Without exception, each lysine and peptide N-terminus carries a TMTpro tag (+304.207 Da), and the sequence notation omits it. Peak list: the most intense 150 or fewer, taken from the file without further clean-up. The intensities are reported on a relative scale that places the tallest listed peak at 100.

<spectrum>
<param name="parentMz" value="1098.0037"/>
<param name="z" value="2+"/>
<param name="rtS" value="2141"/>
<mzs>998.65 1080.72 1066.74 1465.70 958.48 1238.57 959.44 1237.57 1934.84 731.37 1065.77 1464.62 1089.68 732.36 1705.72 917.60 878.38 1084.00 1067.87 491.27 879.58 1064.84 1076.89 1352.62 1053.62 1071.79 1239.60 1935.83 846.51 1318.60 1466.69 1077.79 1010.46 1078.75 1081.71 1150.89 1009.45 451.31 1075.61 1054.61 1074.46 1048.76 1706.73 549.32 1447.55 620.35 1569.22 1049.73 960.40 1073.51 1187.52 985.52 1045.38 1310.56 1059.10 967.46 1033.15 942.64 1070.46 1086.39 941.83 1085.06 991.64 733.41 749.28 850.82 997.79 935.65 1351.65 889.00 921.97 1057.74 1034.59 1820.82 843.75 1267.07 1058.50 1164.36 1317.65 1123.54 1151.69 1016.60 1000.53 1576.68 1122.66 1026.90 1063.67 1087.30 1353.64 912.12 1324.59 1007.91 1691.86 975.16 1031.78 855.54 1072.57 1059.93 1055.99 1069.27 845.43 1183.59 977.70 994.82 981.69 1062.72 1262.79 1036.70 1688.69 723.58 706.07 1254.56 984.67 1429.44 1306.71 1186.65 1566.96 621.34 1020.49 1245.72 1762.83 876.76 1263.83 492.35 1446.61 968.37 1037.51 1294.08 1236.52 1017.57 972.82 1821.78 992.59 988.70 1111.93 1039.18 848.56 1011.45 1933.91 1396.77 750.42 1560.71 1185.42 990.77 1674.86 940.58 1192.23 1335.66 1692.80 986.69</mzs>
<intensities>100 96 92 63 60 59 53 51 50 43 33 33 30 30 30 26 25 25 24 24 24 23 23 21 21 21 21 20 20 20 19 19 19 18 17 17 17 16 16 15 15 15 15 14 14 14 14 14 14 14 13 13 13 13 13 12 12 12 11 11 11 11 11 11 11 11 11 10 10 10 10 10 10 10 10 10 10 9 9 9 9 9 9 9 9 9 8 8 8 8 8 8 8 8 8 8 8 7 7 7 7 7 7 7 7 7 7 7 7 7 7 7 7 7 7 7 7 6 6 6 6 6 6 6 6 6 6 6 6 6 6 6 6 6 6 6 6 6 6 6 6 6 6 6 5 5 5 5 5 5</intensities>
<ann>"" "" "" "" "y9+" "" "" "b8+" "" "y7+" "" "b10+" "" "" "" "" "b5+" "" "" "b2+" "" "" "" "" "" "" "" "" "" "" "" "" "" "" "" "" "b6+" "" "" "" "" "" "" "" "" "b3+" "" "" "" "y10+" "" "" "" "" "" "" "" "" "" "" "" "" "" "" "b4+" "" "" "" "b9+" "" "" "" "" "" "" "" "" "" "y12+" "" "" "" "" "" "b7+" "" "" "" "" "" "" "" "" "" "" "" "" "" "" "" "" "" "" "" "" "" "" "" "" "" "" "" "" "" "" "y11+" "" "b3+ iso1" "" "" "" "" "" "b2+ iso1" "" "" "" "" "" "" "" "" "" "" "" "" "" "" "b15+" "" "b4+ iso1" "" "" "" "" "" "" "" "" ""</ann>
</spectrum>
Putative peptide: ADEEEMLDNLPEAGDSR, 0.99
Theoretical neutral mass: 2194.0020 Da
Backbone bonds with an ion: 10 of 16
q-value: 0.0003
Protein: Ubiquitin-conjugating enzyme E2 T (UBE2T, Q9NPD8)
Location: 157-173
Neutral mass: 2193.993 Da
Stretches of unproven order: A1-D2, P11-D15, S16-R17

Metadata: organism=Homo sapiens. HEK293T cells were subjected to Torin1 treatment or withdrawal of single amino acids, and newly synthesized proteins were labelled with azidohomoalanine, enriched on streptavidin and quantified by TMTpro 16plex. Sample conditions: strain: HEK293T; material: cultured cells; extract: AHA-labelled newly synthesized proteins, streptavidin enrichment. Digestion of the proteins employed trypsin. Fragment spectra were generated by CID and measured on Orbitrap Fusion Lumos. Expect fragment mass errors of up to 0.5 m/z.